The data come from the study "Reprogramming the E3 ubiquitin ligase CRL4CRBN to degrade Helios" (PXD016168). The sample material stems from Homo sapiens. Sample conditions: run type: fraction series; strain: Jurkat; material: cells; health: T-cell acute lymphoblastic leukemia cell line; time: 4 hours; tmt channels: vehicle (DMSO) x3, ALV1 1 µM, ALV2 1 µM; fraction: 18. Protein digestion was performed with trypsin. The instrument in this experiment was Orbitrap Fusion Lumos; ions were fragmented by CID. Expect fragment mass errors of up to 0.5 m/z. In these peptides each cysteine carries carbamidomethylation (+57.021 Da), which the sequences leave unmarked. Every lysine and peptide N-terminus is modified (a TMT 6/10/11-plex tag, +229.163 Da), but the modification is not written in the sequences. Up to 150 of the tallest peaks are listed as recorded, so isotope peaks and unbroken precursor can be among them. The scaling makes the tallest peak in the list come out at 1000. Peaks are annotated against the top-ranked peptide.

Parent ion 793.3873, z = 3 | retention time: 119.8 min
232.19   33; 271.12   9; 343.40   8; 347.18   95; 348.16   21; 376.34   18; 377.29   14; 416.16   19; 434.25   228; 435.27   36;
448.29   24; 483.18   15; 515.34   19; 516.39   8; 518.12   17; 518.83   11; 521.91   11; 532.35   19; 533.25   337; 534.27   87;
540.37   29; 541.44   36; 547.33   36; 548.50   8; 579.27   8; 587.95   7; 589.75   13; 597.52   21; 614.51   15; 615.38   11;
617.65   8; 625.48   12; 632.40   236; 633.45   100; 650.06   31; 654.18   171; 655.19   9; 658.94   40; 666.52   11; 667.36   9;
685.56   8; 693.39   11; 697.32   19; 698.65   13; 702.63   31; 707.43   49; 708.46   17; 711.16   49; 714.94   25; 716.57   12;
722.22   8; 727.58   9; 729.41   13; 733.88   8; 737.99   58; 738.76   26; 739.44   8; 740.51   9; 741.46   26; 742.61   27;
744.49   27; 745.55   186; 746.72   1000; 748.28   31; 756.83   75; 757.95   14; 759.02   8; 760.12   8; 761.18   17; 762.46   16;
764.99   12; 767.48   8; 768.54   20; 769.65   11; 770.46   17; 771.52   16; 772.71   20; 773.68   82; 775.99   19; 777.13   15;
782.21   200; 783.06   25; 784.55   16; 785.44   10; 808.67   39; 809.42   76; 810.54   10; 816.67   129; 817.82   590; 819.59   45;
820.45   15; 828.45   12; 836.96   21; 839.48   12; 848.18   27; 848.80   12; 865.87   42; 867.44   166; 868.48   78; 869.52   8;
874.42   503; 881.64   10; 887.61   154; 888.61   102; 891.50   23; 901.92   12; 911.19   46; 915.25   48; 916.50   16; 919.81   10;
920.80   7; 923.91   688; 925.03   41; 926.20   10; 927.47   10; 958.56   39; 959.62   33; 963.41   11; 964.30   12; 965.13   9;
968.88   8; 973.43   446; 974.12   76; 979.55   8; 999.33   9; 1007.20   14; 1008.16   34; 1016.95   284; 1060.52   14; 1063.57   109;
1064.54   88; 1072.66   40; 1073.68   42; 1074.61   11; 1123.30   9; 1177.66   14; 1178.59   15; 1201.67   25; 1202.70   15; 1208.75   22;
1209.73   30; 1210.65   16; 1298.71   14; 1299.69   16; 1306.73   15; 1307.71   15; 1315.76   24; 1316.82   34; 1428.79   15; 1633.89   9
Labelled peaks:
y_2	232.19
y_3	347.18
y_4	434.25
y_5	533.25
y_6	632.40
y_7	745.55
y_8	816.67
y_9	887.61
y_10	958.56
y_11	1072.66
y_12	1201.67
y_13	1315.76
b_2	448.29
b_3	547.33
b_4	707.43
b_5	867.44
b_7	1063.57
b_9++	654.18
b_10++	711.16
b_11++	746.72
b_12++	782.21
b_13++	817.82
b_15++	923.91
b_16++	973.43
b_17++	1016.95
y_4 13C	435.27
y_5 13C	534.27
b_3 13C	548.50
y_6 13C	633.45
b_4 13C	708.46
b_5 13C	868.48
y_9 13C	888.61
b_7 13C	1064.54
y_12 13C	1202.70
Interpretation: SMVCCPVNENAAALVVSDGR (99%)
Mods: only the fixed ones | Chemical formula: C94[13C]4H165N28[15N]O33S3 | Mass error: +0.4 ppm | Explained intensity: 68% | Cleavages seen: 16 of 19 | Source protein: WD repeat-containing protein 11 (WDR11, Q9BZH6) | Species: Homo sapiens | Observed mass: 2377.140 Da